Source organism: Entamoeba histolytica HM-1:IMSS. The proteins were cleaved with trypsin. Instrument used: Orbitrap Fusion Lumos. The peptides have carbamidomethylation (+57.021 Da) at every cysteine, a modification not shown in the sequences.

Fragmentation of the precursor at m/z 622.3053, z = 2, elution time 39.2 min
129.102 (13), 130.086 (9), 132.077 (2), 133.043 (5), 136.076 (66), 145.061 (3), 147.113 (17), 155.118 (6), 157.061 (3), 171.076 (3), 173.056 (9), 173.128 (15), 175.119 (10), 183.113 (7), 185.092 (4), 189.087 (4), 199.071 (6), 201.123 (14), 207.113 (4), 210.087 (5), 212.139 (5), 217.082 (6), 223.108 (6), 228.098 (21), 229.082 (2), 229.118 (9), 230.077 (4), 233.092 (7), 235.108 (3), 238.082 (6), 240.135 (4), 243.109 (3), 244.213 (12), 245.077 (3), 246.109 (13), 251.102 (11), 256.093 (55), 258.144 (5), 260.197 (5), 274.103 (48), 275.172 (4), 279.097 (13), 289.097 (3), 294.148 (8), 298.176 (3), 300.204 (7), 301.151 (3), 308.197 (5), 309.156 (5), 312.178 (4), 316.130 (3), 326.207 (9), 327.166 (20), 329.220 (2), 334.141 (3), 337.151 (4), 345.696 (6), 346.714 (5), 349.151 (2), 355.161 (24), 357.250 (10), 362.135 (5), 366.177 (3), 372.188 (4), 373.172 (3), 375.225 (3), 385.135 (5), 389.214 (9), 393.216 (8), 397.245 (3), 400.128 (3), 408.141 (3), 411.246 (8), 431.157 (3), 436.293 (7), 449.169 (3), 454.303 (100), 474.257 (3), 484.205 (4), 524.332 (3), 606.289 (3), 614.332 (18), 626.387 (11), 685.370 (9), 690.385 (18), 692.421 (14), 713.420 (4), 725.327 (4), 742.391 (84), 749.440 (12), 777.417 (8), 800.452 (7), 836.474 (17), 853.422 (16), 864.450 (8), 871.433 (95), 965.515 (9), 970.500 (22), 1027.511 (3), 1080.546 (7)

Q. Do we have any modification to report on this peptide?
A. No, none to report.

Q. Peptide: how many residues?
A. 12 residues.

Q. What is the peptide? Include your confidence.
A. DGTVEGACPPLK [99%]

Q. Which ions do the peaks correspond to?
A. 129.102 y1-18, 130.086 y1-17, 133.043 immonium C(cam), 145.061 a2, 147.113 y1, 173.056 b2, 173.128 internal TV-28, 183.113 internal TV-18, 201.123 internal TV, 229.118 internal VE, 240.135 internal GTV-18, 246.109 a3, 256.093 b3-18, 258.144 internal GTV, 260.197 y2, 274.103 b3, 289.097 internal GAC, 308.197 internal PPL, 355.161 b4-18, 357.250 y3, 373.172 b4, 436.293 y4-18, 454.303 y4, 484.205 b5-18, 614.332 y5, 685.370 y6, 742.391 y7, 853.422 y8-18, 871.433 y8, 970.500 y9

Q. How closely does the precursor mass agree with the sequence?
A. The expected m/z is 622.3030, making the error +3.7 ppm.

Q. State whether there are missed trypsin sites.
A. Missed cleavages: none.